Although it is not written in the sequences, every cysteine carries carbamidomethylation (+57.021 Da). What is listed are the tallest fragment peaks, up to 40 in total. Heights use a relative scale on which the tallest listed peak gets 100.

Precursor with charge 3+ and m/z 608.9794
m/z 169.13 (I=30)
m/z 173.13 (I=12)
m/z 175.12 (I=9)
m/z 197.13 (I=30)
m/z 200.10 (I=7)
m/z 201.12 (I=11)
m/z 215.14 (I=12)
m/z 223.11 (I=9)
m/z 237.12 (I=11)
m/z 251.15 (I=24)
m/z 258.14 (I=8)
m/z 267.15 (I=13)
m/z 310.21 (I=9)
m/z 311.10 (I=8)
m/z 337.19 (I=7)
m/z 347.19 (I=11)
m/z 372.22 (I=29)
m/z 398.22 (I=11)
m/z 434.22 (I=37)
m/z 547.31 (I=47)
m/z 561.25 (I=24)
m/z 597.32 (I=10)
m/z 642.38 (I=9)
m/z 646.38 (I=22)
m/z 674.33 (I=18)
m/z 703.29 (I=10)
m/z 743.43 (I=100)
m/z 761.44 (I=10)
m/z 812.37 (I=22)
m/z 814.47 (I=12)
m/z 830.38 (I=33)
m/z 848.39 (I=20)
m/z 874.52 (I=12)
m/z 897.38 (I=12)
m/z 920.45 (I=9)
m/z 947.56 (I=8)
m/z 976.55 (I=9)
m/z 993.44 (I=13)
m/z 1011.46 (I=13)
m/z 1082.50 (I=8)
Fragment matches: 347.19 = y3 +AEK, 434.22 = y4 +S, 547.31 = y5 +I, 646.38 = y6 +V, 743.43 = y7 +P, 372.22 = y7++, 814.47 = y8 +A, 251.15 = b2 +IH, 398.22 = b3 +F, 561.25 = b4 +M(diox), 674.33 = b5 +L, 848.39 = b7 +SS, 1011.46 = b8 +Y, 1082.50 = b9 +A, 258.14 = y2-H2O, 830.38 = b7-H2O, 993.44 = b8-H2O, 169.13 = internal-PV-CO, 173.13 = internal-LS-CO, 197.13 = internal-PV, 201.12 = internal-LS, 310.21 = internal-PVI, 311.10 = internal-FM(diox), 597.32 = internal-PVISAE
Sequence: IHFM(diox)LSSYAPVISAEK
Match probability: 90%
Also possible: nothing close
Modifications: dioxidation on M4
Explained intensity: 76%
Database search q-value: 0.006

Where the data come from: The protease used was trypsin. The data come from Q Exactive.